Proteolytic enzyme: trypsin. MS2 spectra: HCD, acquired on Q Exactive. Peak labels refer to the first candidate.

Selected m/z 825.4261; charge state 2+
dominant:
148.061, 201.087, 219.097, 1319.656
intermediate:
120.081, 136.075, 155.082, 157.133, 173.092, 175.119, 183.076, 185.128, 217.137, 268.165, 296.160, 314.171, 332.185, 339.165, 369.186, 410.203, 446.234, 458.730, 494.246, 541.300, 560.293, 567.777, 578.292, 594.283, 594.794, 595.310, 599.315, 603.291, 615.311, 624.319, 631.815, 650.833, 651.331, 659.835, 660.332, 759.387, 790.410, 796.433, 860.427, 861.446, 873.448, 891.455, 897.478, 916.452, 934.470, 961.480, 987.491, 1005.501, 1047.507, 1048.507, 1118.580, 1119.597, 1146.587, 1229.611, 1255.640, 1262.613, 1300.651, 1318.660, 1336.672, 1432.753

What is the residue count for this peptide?
16 residues.

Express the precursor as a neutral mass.
Neutral mass: 1648.838 Da; formula: (m/z − 1.00728) × 2.

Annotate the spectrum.
201.09 [b2] | 219.10 [y2] | 1319.66 [b13 isotope] | 148.06 [y1] | 185.13 [internal AI] | 1318.66 [b13] | 891.46 [b8] | 157.13 [internal AI-CO] | 314.17 [b3] | 873.45 [b8-H2O] | 173.09 [a2] | 183.08 [b2-H2O] | 860.43 [y9] | 651.33 [b13-H2O²⁺ isotope] | 578.29 [internal PEHIT] | 650.83 [b13-H2O²⁺] | 615.31 [b12-H2O²⁺] | 790.41 [b7] | 1300.65 [b13-H2O] | 660.33 [b13²⁺ isotope] | 1118.58 [a11] | 659.84 [b13²⁺] | 1336.67 [y13] | 624.32 [b12²⁺] | 332.19 [y3] | 759.39 [y8] | 1229.61 [b12-H2O] | 541.30 [internal PTGTAL] | 1146.59 [b11] | 446.23 [b8²⁺] | 296.16 [b3-H2O]

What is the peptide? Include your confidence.
* EAIPEHITPTGTALAE (99%)

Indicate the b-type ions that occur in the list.
b2, b3, b7, b8, b11, b12 and b13.

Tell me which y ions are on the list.
y1, y2, y3, y8, y9 and y13.

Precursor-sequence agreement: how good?
The computed m/z is 825.4227; the error is therefore +4.1 ppm.

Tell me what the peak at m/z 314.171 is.
The signal at m/z 314.171 is annotated b3: the first 3 residues (EAI), charge 1+.